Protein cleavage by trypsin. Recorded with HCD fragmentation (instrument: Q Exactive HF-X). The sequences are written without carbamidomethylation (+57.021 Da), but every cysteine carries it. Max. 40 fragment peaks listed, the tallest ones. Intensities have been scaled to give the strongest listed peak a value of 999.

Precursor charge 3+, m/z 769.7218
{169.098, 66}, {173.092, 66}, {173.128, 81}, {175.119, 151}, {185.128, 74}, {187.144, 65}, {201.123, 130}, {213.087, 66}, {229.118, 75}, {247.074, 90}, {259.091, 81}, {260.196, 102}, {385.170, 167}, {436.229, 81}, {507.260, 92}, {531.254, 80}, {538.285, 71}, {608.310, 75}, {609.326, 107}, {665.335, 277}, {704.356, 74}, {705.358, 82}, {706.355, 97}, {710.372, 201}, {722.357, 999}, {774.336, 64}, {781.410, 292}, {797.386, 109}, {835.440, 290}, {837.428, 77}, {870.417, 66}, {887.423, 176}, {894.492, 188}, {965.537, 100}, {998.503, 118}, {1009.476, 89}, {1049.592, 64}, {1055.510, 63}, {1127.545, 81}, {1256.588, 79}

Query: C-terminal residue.
That is lysine (K).

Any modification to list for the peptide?
No.

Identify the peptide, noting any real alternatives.
GYGGPVQDLPATDAALATAYDLK
How sure: 99%

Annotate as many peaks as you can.
781.410 (y7), 710.372 (y6), 894.492 (y8), 887.423 (b9), 385.170 (int(PATD)), 609.326 (y5), 260.196 (y2), 965.537 (y9), 531.254 (b6), 538.285 (y4), 774.336 (b8), 1055.510 (b11)
Likely co-fragmented peptide: MDASDASATTVEEYLGGTANFR [z=3] - 175.119 (y1), 247.074 (b2), 436.229 (y3), 608.310 (y5), 665.335 (y6), 722.357 (y7), 835.440 (y8), 998.503 (y9), 1127.545 (y10), 1256.588 (y11)